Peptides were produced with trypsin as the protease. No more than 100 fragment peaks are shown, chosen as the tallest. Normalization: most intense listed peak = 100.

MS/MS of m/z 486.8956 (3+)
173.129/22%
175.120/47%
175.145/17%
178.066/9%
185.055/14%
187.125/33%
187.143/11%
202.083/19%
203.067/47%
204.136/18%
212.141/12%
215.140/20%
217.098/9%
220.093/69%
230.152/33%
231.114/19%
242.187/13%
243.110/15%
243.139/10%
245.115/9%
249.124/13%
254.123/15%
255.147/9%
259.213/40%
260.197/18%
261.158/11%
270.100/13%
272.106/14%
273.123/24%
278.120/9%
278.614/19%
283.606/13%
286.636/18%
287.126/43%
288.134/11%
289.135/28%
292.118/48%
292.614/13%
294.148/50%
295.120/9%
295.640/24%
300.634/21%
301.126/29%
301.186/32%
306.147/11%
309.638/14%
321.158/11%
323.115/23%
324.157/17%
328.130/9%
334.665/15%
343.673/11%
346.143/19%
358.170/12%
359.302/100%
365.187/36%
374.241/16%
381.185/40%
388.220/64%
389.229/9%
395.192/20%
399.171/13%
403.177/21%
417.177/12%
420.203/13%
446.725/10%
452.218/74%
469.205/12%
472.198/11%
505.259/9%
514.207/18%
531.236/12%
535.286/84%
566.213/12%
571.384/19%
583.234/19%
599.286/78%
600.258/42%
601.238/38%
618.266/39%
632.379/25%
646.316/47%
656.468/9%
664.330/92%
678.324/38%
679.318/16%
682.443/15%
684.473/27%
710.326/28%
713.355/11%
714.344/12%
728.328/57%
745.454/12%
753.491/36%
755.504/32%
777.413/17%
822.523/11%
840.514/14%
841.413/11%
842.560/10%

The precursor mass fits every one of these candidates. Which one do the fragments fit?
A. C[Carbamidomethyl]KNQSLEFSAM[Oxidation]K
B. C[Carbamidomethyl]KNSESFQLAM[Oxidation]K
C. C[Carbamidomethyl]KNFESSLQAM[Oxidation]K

C[Carbamidomethyl]KNQSLEFSAM[Oxidation]K, candidate A. Count of matched b and y ions: 11 for A, 4 for B and 4 for C.

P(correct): 0.99
Fragment annotation: y2-CH4SO 230.15; b2-NH3 272.11; int. FSA-H2O 288.13; b2 289.14; y2 294.15; b5-H2O 2+ 300.63; b5-NH3 2+ 301.13; y3-CH4SO 301.19; int. FSA 306.15; b5 2+ 309.64; y3 365.19; y4-CH4SO 388.22; b3 403.18; y4 452.22; b4-NH3 514.21; b4 531.24; y5-CH4SO 535.29; y5 599.29; b5-H2O 600.26; b5-NH3 601.24; b5 618.27; y6-CH4SO 664.33; y6-H2O 710.33; y6 728.33; y7-CH4SO 777.41; y7 841.41